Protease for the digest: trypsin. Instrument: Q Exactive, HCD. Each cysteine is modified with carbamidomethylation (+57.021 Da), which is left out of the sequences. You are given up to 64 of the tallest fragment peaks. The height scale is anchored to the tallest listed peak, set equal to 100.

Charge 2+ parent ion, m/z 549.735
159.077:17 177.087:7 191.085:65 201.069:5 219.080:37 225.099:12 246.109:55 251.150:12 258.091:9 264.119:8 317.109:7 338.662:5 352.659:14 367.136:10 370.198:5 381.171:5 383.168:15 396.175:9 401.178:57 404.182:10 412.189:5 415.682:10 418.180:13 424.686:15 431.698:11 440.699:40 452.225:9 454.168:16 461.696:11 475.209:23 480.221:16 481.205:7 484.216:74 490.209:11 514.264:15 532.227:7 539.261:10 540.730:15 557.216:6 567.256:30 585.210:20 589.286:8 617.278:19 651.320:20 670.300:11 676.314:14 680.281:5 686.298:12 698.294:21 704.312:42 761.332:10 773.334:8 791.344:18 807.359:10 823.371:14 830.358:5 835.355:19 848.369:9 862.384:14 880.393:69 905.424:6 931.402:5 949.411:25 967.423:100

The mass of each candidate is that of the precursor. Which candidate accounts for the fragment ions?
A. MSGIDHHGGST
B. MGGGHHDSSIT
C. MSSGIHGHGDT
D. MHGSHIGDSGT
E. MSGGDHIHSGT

E
Matched b and y ions: 11 for A, 3 for B, 9 for C, 12 for D and 18 for E.

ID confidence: 0.99
Fragment annotation:
  159.077 y2-18
  177.087 y2
  191.085 a2
  201.069 b2-18
  219.080 b2
  225.099 internal HS
  246.109 y3-18
  251.150 internal HI
  258.091 b3-18
  264.119 y3
  317.109 internal SGGD
  367.136 internal GGDH
  383.168 y4-18
  401.178 y4
  412.189 y8^2+
  418.180 b8^2+
  431.698 y9-18^2+
  440.699 y9^2+
  461.696 b9^2+
  475.209 y10-18^2+
  481.205 b10-18^2+
  484.216 y10^2+
  490.209 b10^2+
  514.264 y5
  540.730 parent-18^2+
  557.216 a6
  585.210 b6
  651.320 y6
  670.300 a7
  680.281 b7-18
  698.294 b7
  807.359 a8
  823.371 y8
  835.355 b8
  862.384 y9-18
  880.393 y9
  949.411 y10-18
  967.423 y10